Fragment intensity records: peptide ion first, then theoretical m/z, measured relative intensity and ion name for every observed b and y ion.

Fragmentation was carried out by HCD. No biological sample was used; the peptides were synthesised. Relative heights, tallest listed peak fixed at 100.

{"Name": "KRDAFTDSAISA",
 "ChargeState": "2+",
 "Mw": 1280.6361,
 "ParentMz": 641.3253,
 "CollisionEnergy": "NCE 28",
 "mz": [177.087, 290.171, 360.195, 400.230, 417.709, 448.240, 461.225, 471.267, 496.743, 553.285, 596.801, 618.336, 719.383, 834.410, 921.442, 992.480, 1105.564],
 "I": [44, 10, 1, 2, 7, 1, 12, 2, 100, 71, 32, 5, 4, 16, 7, 63, 26],
 "ann": ["y2", "y3", "b6++", "b3", "b7++", "y5", "b8++", "b4", "b9++", "b10++", "b11++", "b5", "b6", "b7", "b8", "b9", "b10"]}

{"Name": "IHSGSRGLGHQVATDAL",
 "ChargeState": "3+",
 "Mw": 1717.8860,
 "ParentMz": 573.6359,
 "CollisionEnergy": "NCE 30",
 "mz": [132.102, 203.139, 251.150, 318.166, 338.182, 419.214, 490.251, 501.765, 565.794, 615.329, 650.847, 695.358, 701.371, 717.378, 734.879, 758.884, 794.403, 803.408, 808.442, 865.464, 1002.523],
 "I": [58, 31, 55, 3, 7, 4, 14, 20, 73, 46, 35, 1, 12, 3, 16, 100, 39, 3, 1, 3, 8],
 "ann": ["y1", "y2", "b2", "y3", "b3", "y4", "y5", "b10++", "b11++", "b12++", "b13++", "b7", "b14++", "y7", "y15++", "b15++", "b16++", "y16++", "b8", "b9", "b10"]}

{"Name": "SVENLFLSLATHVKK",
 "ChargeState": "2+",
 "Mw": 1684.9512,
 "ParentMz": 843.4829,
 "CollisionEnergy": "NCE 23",
 "mz": [147.113, 187.108, 275.208, 430.193, 511.335, 543.277, 612.383, 683.420, 685.911, 690.346, 750.433, 796.504, 803.430, 883.536, 996.620, 1143.688, 1370.815, 1411.758],
 "I": [15, 10, 29, 23, 26, 43, 14, 34, 39, 11, 86, 14, 32, 100, 67, 95, 12, 9],
 "ann": ["y1", "b2", "y2", "b4", "y4", "b5", "y5", "y6", "y12++", "b6", "y13++", "y7", "b7", "y8", "y9", "y10", "y12", "b13"]}

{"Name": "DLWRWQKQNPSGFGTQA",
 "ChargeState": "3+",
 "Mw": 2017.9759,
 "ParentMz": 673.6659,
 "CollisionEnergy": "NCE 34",
 "mz": [218.114, 229.118, 319.161, 376.183, 415.198, 507.269, 571.299, 628.320, 676.847, 720.363, 748.873, 757.378, 764.357, 822.408, 850.918, 885.437, 901.442, 1013.532, 1141.590, 1255.633],
 "I": [58, 51, 9, 4, 2, 4, 93, 42, 9, 13, 38, 31, 4, 22, 29, 100, 16, 20, 9, 16],
 "ann": ["y2", "b2", "y3", "y4", "b3", "b7++", "b4", "b9++", "b10++", "b11++", "b12++", "b5", "y8", "b13++", "b14++", "b6", "b15++", "b7", "b8", "b9"]}

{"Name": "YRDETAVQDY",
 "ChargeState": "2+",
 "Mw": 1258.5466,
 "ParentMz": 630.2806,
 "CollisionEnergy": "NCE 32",
 "mz": [182.081, 297.108, 320.172, 368.667, 425.167, 435.199, 564.241, 665.289, 736.326, 835.394, 963.453, 1078.480],
 "I": [58, 34, 3, 3, 7, 4, 10, 13, 100, 81, 46, 24],
 "ann": ["y1", "y2", "b2", "b6++", "y3", "b3", "b4", "b5", "b6", "b7", "b8", "b9"]}

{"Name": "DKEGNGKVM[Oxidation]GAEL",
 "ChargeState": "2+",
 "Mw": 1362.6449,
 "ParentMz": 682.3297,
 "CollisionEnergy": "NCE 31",
 "mz": [132.102, 244.129, 261.145, 373.172, 430.193, 516.743, 536.238, 544.236, 552.261, 616.782, 624.816, 729.353, 820.423, 828.421, 934.466, 975.456, 991.488, 1103.515, 1120.530],
 "I": [14, 93, 20, 72, 18, 14, 26, 24, 24, 100, 44, 28, 31, 33, 22, 31, 83, 26, 56],
 "ann": ["y1", "b2", "y2", "b3", "b4", "b10++", "y5", "b5", "b11++", "b12++", "y12++", "b7", "y8", "b8", "y9", "b9", "y10", "b11", "y11"]}

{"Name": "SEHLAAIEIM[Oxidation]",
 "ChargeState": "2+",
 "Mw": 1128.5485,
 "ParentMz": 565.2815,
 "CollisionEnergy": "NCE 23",
 "mz": [166.053, 279.137, 354.141, 408.180, 426.217, 467.225, 482.759, 521.264, 538.262, 592.301, 609.299, 722.383, 851.426, 964.510],
 "I": [100, 53, 2, 15, 6, 5, 5, 5, 9, 3, 18, 30, 53, 40],
 "ann": ["y1", "y2", "b3", "y3", "b8++", "b4", "b9++", "y4", "b5", "y5", "b6", "b7", "b8", "b9"]}

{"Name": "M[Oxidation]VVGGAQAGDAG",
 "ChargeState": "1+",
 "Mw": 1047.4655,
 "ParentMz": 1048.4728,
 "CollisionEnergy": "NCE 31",
 "mz": [247.111, 346.180, 390.162, 403.201, 460.222, 518.221, 531.260, 659.318, 703.301, 730.355, 802.369],
 "I": [67, 100, 30, 11, 32, 30, 43, 48, 30, 31, 19],
 "ann": ["b2", "b3", "y5", "b4", "b5", "y6", "b6", "b7", "y9", "b8", "y10"]}

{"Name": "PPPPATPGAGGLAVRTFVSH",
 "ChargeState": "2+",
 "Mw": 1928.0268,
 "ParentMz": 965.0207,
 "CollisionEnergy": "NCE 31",
 "mz": [156.077, 195.113, 243.109, 460.255, 561.303, 684.873, 735.397, 819.442, 867.968, 887.486, 916.500, 1143.627, 1368.738, 1469.786, 1540.823, 1637.876, 1734.929],
 "I": [6, 11, 3, 2, 4, 6, 2, 10, 100, 2, 65, 3, 19, 3, 1, 6, 9],
 "ann": ["y1", "b2", "y2", "b5", "b6", "y14++", "y15++", "y17++", "y18++", "b19++", "y8", "y11", "y14", "y15", "y16", "y17", "y18"]}